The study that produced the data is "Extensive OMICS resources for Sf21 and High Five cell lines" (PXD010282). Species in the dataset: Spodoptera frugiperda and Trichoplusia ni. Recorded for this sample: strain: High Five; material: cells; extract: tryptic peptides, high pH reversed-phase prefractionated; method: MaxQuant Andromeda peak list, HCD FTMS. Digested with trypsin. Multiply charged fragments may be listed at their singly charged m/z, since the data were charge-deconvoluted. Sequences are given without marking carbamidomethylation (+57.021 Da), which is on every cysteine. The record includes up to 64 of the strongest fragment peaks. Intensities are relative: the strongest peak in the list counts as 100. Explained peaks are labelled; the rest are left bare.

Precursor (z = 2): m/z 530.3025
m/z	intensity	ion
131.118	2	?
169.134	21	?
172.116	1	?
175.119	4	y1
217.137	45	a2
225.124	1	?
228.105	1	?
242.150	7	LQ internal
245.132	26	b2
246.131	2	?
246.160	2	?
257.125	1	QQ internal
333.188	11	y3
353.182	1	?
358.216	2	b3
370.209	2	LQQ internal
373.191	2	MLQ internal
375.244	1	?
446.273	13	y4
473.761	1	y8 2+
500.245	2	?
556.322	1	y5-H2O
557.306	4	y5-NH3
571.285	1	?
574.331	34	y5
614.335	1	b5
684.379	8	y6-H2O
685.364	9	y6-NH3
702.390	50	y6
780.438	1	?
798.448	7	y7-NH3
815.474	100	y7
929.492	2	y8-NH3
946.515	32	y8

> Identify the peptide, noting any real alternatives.
IMLQQLSAR, 99%